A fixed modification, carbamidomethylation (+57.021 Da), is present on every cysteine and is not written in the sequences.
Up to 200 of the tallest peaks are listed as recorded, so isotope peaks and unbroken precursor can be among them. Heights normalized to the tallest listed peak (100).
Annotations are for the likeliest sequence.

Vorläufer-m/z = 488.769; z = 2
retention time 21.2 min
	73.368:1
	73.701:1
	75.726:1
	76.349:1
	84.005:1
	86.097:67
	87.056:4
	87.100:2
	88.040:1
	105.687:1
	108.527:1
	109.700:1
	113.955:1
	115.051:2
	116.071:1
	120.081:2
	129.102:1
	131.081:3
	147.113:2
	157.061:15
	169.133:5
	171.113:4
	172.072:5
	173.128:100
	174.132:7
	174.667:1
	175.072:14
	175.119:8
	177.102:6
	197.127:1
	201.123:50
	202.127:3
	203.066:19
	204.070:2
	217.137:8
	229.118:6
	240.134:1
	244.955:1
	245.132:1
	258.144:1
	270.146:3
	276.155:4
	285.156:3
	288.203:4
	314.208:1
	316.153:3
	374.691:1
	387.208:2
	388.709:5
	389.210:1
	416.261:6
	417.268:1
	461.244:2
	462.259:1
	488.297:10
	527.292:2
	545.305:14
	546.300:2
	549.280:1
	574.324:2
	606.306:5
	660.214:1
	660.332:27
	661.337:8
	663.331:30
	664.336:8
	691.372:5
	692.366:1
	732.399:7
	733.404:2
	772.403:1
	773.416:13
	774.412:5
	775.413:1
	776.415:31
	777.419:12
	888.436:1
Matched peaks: 147.113 = y1 +K; 276.155 = y2 +E; 462.259 = y4 +SV; 549.280 = y5 +S; 606.306 = y6 +G; 663.331 = y7 +G; 776.415 = y8 +L; 388.709 = y8^2+; 201.123 = b2 +SI; 314.208 = b3 +L; 129.102 = y1-H2O; 258.144 = y2-H2O; 173.128 = a2; 87.056 = int GG-CO; 115.051 = int GG; 157.061 = int SS-H2O; 171.113 = int LG; 175.072 = int SS; 229.118 = int VE; 86.097 = Imm-L/I; 87.100 = Imm-L/I isotope; 174.132 = a2 isotope; 202.127 = b2 isotope; 389.210 = y8^2+ isotope; 664.336 = y7 isotope; 777.419 = y8 isotope
Peptide: SILGGSSVEK (99%)
Calculated mass: 975.5237 Da | Source protein: Fatty acid synthase (PSYICH_LOCUS15116, A0A9P0DBQ1) | Position in protein: 2360-2369 | Organism: Psylliodes chrysocephalus
Further peaks fit a co-eluting peptide: SDLDEQLR/2 at m/z 488.24, with 175.119 = y1; 203.066 = b2; 288.203 = y2; 316.153 = b3; 416.261 = y3; 545.305 = y4; 660.332 = y5; 773.416 = y6; 888.436 = y7

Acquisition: The sample analysed here came from Psylliodes chrysocephalus. Sample details: material: whole body, adult females (pool of 4). Proteins were digested with trypsin. Instrument and fragmentation method: Q Exactive, HCD.